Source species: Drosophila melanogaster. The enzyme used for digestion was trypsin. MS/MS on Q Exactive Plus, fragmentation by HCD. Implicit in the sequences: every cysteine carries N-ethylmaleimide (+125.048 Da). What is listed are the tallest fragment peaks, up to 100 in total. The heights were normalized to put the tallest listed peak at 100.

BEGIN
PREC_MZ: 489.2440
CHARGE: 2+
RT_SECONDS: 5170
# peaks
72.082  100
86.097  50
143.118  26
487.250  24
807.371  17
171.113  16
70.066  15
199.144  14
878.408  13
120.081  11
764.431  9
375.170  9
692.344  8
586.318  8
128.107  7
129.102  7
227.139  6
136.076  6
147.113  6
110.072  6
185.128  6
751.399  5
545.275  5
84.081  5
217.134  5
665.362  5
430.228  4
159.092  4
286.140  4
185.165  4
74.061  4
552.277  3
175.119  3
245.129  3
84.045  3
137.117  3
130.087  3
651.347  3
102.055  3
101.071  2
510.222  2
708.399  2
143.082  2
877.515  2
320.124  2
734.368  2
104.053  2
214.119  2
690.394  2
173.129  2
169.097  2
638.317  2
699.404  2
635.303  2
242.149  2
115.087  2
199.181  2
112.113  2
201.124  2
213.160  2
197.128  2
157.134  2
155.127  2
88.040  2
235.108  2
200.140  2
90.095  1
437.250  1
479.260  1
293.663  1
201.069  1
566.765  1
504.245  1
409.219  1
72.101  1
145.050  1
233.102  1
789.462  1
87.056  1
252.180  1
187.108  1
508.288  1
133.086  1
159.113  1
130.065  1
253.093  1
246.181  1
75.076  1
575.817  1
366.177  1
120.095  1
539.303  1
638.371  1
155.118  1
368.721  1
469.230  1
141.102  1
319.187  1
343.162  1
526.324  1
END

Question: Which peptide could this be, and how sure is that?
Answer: VADFGLCK
Reliability: 0.99

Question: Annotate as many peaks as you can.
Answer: 72.08 (immonium V), 86.10 (immonium L/I), 143.12 (a2+), 807.37 (y6+), 171.11 (b2+), 878.41 (y7+), 120.08 (immonium F), 375.17 (y2+), 692.34 (y5+), 129.10 (y1-H2O+), 147.11 (y1+), 545.28 (y4+), 84.08 (immonium K-NH3), 286.14 (b3+), 130.09 (y1-NH3+), 320.12 (internal DFG), 88.04 (immonium D)

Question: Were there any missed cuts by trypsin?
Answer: Count: 0.